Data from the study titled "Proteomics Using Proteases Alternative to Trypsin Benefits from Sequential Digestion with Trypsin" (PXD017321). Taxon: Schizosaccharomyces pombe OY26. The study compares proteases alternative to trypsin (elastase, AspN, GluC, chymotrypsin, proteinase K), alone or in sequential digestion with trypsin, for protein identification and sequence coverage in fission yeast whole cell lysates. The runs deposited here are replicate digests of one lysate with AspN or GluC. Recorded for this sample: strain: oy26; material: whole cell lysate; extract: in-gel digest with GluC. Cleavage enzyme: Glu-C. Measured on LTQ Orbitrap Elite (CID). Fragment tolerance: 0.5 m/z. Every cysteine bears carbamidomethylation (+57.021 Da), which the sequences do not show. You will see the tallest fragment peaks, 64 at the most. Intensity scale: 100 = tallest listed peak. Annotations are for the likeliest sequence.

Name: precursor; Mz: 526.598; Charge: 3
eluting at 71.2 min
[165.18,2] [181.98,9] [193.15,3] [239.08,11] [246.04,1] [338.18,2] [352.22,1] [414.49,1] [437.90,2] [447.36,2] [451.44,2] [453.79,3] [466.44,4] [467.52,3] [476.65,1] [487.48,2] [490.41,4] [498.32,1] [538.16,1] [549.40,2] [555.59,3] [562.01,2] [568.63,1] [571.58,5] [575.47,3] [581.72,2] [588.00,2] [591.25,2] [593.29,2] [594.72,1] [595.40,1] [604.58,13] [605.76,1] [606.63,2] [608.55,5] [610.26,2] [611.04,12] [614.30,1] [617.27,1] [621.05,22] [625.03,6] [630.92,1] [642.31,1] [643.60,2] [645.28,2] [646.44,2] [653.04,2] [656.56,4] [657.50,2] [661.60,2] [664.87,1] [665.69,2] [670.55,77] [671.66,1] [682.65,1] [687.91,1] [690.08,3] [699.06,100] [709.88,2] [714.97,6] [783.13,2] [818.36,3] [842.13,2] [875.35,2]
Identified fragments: b_13^2 at 699.06 | y_12^2 or b_12^2 at 670.55 | b_11^2 at 621.05 | y_11-H2O^2 at 604.58 | y_2 or b_2 at 239.08 | y_1 at 181.98 | y_5 at 645.28
Putative peptide: THIVAKPGEFCVGY [98%]
Chemical formula: C72H108N18O20S
Explained intensity: 64%
From protein: Probable low-specificity L-threonine aldolase (gly1, O13940)
Location: 363-376
Taxon: Schizosaccharomyces pombe
Measured neutral mass: 1576.772 Da